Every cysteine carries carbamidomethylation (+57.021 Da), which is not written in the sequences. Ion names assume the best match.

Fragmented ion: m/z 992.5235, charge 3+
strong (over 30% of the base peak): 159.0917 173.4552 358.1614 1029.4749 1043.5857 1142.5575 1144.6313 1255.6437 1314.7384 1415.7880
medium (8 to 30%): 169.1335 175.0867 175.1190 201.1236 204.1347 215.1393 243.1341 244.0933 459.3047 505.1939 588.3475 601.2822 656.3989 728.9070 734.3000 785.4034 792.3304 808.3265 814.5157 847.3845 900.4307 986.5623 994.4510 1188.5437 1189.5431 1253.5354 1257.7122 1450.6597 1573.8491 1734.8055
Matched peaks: 175.1190 (y1), 459.3047 (y4), 588.3475 (y5), 814.5157 (y7), 986.5623 (y9), 1043.5857 (y10), 1144.6313 (y11), 1257.7122 (y12), 1314.7384 (y13), 1415.7880 (y14), 1573.8491 (y16), 243.1341 (b2), 358.1614 (b3), 785.4034 (b7), 900.4307 (b8), 1029.4749 (b9), 1142.5575 (b10), 1255.6437 (b11), 215.1393 (a2)
Peptide call: LEDLAKDDEIIFSATGITGGDLLEGVKR
ID confidence: 99%
Other possibilities: n/a
Error: -0.4 ppm
Bond coverage: 18 of 27
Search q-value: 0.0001
From protein: Fructose-1,6-bisphosphatase (glpX, D5RCD7)
Residues: 279-306
Probably co-isolated: TPEYDQLFSGDPVWVTESIGGM(ox)NNDGK/3 at m/z 991.45, with 204.1347 (y2), 734.3000 (b6), 808.3265 (y8), 847.3845 (b7), 994.4510 (b8), 1253.5354 (b11), 1734.8055 (b15)

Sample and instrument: Sampled organism(s): Fusobacterium nucleatum subsp. nucleatum ATCC 23726. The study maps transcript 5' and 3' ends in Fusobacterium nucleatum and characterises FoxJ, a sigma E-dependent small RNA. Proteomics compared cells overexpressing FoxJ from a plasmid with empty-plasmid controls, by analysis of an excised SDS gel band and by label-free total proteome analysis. Sample conditions: strain: ATCC 23726; material: cells; genome: NZ_CP028109.1. The protease used was trypsin. Run on Orbitrap Fusion, fragmented with HCD.